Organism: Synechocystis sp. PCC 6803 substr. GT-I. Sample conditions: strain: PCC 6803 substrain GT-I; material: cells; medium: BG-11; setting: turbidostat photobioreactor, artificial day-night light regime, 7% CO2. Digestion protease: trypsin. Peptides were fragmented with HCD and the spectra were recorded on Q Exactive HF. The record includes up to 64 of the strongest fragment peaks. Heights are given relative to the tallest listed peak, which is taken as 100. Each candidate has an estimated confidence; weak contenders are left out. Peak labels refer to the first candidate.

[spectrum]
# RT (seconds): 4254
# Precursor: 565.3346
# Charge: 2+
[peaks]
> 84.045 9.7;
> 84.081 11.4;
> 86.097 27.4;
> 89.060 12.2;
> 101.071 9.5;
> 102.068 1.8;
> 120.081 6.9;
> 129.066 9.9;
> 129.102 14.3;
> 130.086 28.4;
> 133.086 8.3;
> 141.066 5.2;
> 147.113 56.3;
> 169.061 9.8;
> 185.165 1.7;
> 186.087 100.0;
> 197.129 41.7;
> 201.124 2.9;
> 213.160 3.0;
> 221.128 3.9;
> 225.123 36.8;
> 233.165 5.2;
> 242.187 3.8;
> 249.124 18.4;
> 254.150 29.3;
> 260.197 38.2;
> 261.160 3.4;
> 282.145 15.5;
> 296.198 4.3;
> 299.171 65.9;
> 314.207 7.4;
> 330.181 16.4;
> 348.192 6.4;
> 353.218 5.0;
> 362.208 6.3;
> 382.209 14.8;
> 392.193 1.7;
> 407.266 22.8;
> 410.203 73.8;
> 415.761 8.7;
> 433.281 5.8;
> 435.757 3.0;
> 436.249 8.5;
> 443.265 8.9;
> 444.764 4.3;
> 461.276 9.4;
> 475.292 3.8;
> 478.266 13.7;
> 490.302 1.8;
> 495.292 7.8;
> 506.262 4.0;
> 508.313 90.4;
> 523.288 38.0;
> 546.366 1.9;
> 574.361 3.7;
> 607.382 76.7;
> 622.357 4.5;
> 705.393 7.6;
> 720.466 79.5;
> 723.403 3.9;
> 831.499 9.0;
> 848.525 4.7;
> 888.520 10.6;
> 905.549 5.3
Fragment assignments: 147.113: y1 +K, 260.197: y2 +I, 407.266: y3 +F, 508.313: y4 +T, 607.382: y5 +V, 720.466: y6 +L, 848.525: y7 +Q, 905.549: y8 +G, 225.123: b2 +[Gln->pyro-Glu]-QL, 282.145: b3 +G, 410.203: b4 +Q, 523.288: b5 +L, 622.357: b6 +V, 723.403: b7 +T, 129.102: y1-H2O, 130.086: y1-NH3, 242.187: y2-H2O, 490.302: y4-H2O, 831.499: y7-NH3, 415.761: y7-H2O^2, 888.520: y8-NH3, 444.764: y8-NH3^2, 392.193: b4-H2O, 506.262: b5-NH3, 705.393: b7-H2O, 84.045: a1, 197.129: a2, 254.150: a3, 382.209: a4, 495.292: a5, 185.165: int. LV-CO, 186.087: int. GQ, 201.124: int. VT, 213.160: int. LV, 221.128: int. TF-CO, 233.165: int. FI-CO, 249.124: int. TF, 261.160: int. FI, 296.198: int. LVT-H2O, 299.171: int. LGQ, 314.207: int. LVT, 330.181: int. VTF-H2O, 348.192: int. VTF, 362.208: int. TFI, 461.276: int. LVTF, 84.081: immonium K-NH3, 86.097: immonium L/I, 101.071: immonium Q, 120.081: immonium F
Assignment: [Gln->pyro-Glu]-QLGQLVTFIK, 99%
Modifications: cyclisation to pyroglutamate on the N-terminus | Cleavages seen: 8 of 9 | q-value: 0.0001 | Source protein: CheY subfamily (slr2024, P73243) | Position in protein: 167-176 | Observed mass: 1128.655 Da | Residues the ladder does not order: Q1-L2